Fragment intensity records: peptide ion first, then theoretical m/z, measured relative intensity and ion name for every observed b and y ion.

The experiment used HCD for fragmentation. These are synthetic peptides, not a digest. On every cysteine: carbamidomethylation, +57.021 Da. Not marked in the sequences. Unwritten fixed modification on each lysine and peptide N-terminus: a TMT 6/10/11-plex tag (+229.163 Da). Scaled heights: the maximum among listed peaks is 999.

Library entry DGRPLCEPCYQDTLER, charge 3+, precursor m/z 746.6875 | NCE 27
175.119/320 = y1
279.664/70 = b3²⁺
304.162/20 = y2
345.197/140 = b1
384.732/30 = b5²⁺
402.219/10 = b2
417.246/20 = y3
464.747/50 = b6²⁺
518.293/529 = y4
529.269/599 = b7²⁺
558.320/30 = b3
577.795/20 = b8²⁺
591.266/160 = y9²⁺
633.320/50 = y5
657.810/130 = b9²⁺
739.342/110 = b10²⁺
761.379/60 = y6
803.371/110 = b11²⁺
840.871/30 = y13²⁺
860.885/999 = b12²⁺
911.409/170 = b13²⁺
924.442/70 = y7
947.433/280 = y15²⁺
967.951/110 = b14²⁺
1032.472/340 = b15²⁺
1084.473/30 = y8
1181.526/360 = y9
1310.568/20 = y10
1470.599/10 = y11

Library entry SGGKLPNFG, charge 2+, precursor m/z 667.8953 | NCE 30
223.108/20 = y2
317.202/200 = b1
337.151/20 = y3
374.224/40 = b2
394.755/180 = b4²⁺
431.245/20 = b3
434.203/300 = y4
451.297/999 = b5²⁺
499.824/60 = b6²⁺
547.287/50 = y5
556.845/969 = b7²⁺
630.379/779 = b8²⁺
788.503/130 = b4
901.587/250 = b5
904.545/20 = y6
961.567/30 = y7
1018.588/120 = y8

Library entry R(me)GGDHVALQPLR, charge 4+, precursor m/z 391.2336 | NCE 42
175.119/120 = y1
256.143/20 = b5³⁺
288.203/30 = y2
315.182/999 = b4²⁺
383.712/270 = b5²⁺
385.256/120 = y3
433.246/30 = b6²⁺
468.764/10 = b7²⁺
513.314/20 = y4
626.398/20 = y5
629.357/60 = b4
697.436/20 = y6
766.416/30 = b5

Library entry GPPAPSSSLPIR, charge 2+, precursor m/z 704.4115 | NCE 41
175.119/659 = y1
287.192/959 = b1
384.244/280 = b2
385.256/390 = y3
428.748/120 = y8²⁺
464.267/30 = y9²⁺
481.297/80 = b3
498.340/130 = y4
512.793/20 = y10²⁺
552.334/999 = b4
561.319/110 = y11²⁺
585.372/100 = y5
649.387/10 = b5
672.404/130 = y6
736.419/60 = b6
759.436/120 = y7
823.451/110 = b7
856.489/579 = y8
910.483/350 = b8
927.526/170 = y9
1023.567/130 = b9
1024.579/509 = y10
1121.631/330 = y11

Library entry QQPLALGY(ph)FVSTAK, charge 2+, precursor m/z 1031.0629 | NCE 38
358.229/440 = b1
376.276/999 = y1
447.313/160 = y2
486.287/539 = b2
548.361/110 = y3
583.340/50 = b3
635.393/230 = y4
696.424/160 = b4
734.461/70 = y5
767.461/190 = b5
880.545/90 = b6
881.529/90 = y6
937.567/40 = b7
1124.559/20 = y7
1180.596/30 = b8
1181.581/100 = y8
1294.665/50 = y9
1327.665/20 = b9
1365.702/40 = y10
1575.839/50 = y12

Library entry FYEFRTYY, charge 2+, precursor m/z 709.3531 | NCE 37
182.081/110 = y1
345.145/120 = y2
377.239/350 = b1
446.192/10 = y3
486.761/290 = b5²⁺
537.284/70 = b6²⁺
540.302/310 = b2
602.293/40 = y4
618.816/100 = b7²⁺
669.345/999 = b3
749.362/609 = y5
816.413/330 = b4
878.404/170 = y6
1041.468/300 = y7

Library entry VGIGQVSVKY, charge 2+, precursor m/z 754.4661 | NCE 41
329.239/509 = b1
386.260/999 = b2
499.344/410 = b3
539.339/509 = y2
556.366/260 = b4
638.407/280 = y3
663.929/120 = b9²⁺
684.424/949 = b5
725.440/669 = y4
783.493/470 = b6
824.508/380 = y5
870.525/789 = b7
952.567/210 = y6
969.593/250 = b8
1009.588/509 = y7
1179.693/430 = y9

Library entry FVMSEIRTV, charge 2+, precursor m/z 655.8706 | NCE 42
118.086/50 = y1
219.134/230 = y2
375.235/180 = y3
377.239/999 = b1
476.307/759 = b2
488.319/949 = y4
546.807/180 = b7²⁺
597.331/70 = b8²⁺
607.348/629 = b3
617.362/50 = y5
694.380/599 = b4
704.394/130 = y6
823.422/999 = b5
835.434/300 = y7
934.503/260 = y8
936.506/160 = b6

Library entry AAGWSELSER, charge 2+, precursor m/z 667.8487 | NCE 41
175.119/999 = y1
301.207/719 = b1
304.162/80 = y2
372.244/250 = b2
391.194/90 = y3
429.266/350 = b3
504.278/280 = y4
615.345/300 = b4
633.320/50 = y5
702.377/310 = b5
720.352/90 = y6
831.420/470 = b6
906.432/50 = y7
944.504/80 = b7
963.453/100 = y8
1031.536/30 = b8
1034.490/140 = y9
1160.578/90 = b9

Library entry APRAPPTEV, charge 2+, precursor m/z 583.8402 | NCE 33
118.086/20 = y1
247.129/40 = y2
301.207/480 = b1
313.203/50 = b4²⁺
361.729/80 = b5²⁺
410.256/90 = b6²⁺
445.229/80 = y4
460.779/160 = b7²⁺
525.301/999 = b8²⁺
542.282/749 = y5
554.361/150 = b3
613.319/70 = y6
625.398/220 = b4
866.473/370 = y8
920.552/40 = b7

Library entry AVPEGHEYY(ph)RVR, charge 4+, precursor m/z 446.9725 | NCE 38
175.119/160 = y1
274.187/40 = y2
301.207/809 = b1
337.163/10 = y4²⁺
368.166/160 = y7³⁺
387.173/60 = y8³⁺
400.276/999 = b2
418.694/100 = y5²⁺
462.538/20 = y10³⁺
483.216/70 = y6²⁺
551.745/50 = y7²⁺
580.256/90 = y8²⁺
626.371/30 = b4
644.777/20 = y9²⁺
673.318/20 = y4
683.393/40 = b5
693.304/20 = y10²⁺
836.381/30 = y5
965.424/20 = y6

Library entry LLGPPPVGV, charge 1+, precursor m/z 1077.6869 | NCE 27
343.254/180 = b1
371.229/30 = y4
456.338/539 = b2
468.282/310 = y5
513.360/490 = b3
565.334/999 = y6
610.413/280 = b4
622.356/360 = y7
707.465/30 = b5
735.440/150 = y8
903.586/270 = b7
960.608/130 = b8